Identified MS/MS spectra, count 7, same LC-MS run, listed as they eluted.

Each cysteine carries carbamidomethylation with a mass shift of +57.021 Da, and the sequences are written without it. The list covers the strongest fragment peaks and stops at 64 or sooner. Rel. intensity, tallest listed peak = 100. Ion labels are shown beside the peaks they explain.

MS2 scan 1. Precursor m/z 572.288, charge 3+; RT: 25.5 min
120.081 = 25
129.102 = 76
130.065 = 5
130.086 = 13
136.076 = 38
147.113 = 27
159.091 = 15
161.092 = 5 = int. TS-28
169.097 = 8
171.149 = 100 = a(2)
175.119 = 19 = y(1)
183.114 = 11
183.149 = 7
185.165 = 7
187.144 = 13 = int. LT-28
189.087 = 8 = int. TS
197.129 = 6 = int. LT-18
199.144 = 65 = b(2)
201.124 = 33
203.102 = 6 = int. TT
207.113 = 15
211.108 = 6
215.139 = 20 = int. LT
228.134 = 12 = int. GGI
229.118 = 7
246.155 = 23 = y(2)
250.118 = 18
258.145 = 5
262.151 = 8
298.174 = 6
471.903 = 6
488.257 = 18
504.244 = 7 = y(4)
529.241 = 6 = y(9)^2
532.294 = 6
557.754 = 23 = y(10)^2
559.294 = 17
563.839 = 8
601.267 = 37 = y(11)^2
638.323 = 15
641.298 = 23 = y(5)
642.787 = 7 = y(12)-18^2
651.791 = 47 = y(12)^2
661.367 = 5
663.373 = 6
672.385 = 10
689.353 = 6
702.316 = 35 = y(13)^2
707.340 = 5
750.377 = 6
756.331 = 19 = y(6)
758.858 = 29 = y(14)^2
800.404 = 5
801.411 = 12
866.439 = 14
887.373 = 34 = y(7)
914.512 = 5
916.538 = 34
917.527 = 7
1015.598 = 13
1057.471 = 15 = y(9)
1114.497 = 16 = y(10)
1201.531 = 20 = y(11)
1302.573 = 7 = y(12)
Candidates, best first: {"VVLTTSGGIMDHEEAR": "high"}
Mods: none
Matched intensity: 53%

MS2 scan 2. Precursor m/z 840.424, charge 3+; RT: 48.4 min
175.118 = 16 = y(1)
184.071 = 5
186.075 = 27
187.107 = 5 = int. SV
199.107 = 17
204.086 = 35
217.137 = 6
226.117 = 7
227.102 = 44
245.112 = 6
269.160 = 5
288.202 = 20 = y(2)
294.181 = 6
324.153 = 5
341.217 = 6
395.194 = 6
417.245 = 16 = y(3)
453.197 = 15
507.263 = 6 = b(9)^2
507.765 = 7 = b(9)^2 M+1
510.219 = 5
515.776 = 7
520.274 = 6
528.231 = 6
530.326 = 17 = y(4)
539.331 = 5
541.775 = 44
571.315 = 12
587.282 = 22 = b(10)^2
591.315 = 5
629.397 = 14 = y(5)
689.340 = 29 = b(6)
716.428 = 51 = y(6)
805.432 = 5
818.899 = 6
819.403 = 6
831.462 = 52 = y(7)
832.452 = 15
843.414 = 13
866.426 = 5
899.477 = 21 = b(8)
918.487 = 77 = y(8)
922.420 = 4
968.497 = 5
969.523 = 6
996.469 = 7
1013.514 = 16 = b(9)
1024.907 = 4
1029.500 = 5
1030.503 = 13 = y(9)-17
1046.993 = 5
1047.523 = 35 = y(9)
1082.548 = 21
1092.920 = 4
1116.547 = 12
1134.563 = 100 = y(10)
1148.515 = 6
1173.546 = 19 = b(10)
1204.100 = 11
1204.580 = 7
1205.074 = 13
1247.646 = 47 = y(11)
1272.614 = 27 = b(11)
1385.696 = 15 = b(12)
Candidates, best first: {"AVYAHFPINCVISESN(deam)SVIEIR": "high"}
Mods: deamidation on N16
Matched intensity: 59%

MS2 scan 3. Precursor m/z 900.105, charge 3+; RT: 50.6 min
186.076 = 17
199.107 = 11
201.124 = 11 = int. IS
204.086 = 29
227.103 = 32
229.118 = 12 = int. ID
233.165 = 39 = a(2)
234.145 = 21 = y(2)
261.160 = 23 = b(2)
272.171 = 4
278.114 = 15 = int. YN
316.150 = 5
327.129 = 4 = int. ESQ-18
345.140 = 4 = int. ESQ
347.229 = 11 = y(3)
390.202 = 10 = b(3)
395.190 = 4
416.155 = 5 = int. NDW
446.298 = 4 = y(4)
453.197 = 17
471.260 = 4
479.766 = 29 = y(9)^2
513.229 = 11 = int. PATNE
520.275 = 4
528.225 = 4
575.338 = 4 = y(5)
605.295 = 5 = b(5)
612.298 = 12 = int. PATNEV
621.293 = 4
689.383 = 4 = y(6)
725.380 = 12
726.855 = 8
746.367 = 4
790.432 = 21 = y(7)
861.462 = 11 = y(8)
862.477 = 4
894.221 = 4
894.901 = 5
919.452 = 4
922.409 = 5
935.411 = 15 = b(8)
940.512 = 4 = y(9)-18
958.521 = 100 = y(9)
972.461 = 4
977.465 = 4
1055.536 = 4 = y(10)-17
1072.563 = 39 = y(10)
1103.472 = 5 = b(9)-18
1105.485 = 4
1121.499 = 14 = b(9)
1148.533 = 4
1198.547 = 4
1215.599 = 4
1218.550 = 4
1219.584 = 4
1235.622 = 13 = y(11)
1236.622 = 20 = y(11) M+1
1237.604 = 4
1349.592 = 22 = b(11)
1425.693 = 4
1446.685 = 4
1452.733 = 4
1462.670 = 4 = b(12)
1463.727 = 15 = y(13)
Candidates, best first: {"FIESQTNDWIDLYNPATNEVISK via the M+1 peak": "high"}
Mods: none
Matched intensity: 69%

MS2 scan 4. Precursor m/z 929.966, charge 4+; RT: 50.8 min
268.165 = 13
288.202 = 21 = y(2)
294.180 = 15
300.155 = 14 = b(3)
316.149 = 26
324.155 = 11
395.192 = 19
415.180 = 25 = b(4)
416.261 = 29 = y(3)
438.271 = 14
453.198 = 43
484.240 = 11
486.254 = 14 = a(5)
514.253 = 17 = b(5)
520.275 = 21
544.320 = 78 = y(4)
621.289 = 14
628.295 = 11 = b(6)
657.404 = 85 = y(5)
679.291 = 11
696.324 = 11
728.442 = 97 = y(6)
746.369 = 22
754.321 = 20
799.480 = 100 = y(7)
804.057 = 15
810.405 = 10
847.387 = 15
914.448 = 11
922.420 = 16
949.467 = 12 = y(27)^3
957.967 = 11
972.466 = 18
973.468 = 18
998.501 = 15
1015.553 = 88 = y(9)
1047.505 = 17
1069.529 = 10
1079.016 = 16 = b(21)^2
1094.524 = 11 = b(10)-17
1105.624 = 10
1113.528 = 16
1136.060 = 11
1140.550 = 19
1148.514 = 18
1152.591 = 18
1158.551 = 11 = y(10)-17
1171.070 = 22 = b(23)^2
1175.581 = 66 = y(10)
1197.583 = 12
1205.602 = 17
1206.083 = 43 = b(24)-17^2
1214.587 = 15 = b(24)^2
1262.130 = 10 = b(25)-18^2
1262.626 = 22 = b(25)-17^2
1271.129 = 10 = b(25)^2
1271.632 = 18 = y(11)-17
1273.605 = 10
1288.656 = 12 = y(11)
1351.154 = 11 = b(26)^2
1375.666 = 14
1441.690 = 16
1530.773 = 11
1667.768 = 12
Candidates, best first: {"LADDVNLEQIAAETHGHVGADLASLCSEAALQQIR via the M+1 peak": "fairly high"}
Mods: only the fixed ones
Matched intensity: 59%

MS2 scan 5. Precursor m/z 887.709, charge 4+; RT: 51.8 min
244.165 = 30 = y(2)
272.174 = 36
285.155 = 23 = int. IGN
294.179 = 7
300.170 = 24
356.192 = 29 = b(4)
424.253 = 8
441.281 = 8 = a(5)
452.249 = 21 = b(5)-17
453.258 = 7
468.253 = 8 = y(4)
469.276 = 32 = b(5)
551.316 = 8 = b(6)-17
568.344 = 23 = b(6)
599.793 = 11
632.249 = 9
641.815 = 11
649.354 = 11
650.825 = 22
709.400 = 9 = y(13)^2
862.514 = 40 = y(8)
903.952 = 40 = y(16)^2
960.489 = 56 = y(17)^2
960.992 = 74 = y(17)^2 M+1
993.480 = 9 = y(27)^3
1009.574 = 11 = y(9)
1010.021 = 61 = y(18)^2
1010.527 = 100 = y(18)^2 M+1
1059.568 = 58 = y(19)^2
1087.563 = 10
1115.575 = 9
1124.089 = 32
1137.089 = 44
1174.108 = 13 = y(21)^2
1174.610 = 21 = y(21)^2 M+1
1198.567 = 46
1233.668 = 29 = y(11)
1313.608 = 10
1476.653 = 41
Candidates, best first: {"AIGNIVTGTDEQTQVVLNCDALSHFPALLSHPK via the M+2 peak": "fairly high"}
Mods: only the fixed ones
Matched intensity: 68%

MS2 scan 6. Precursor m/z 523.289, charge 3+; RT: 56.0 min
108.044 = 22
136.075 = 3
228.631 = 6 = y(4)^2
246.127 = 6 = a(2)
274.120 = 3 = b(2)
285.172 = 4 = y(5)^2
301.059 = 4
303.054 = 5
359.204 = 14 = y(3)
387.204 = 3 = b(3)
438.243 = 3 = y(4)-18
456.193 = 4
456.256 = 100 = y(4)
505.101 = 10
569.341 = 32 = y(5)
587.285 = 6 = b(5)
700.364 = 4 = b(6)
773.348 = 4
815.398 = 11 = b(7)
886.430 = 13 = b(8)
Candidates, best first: {"CLIEALDAILPPSR": "high"}
Mods: only the fixed ones
Matched intensity: 80%

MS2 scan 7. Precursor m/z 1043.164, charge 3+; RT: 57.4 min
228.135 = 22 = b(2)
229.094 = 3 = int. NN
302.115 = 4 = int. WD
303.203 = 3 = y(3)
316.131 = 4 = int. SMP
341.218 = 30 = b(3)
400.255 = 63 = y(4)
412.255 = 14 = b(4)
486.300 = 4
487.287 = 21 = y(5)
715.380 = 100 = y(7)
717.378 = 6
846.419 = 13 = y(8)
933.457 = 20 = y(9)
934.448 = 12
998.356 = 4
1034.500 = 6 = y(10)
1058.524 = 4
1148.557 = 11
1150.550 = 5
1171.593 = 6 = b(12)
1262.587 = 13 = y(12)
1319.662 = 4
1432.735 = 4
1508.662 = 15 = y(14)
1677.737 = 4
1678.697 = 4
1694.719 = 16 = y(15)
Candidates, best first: {"NLLATGASNSEIFIWDMNNTSMPMSPGVK via the M+2 peak": "high"}
Mods: none
Matched intensity: 85%

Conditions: Comparative proteomics of salivary glands from two phytophagous stink bugs, the invasive brown marmorated stink bug and the native southern green stink bug, to characterise salivary proteins potentially involved in plant-insect interactions. Salivary glands were dissected from mature females of each species and analysed by LC-MS/MS. The sample was digested using trypsin. Measurements were performed with Q Exactive Plus as the instrument.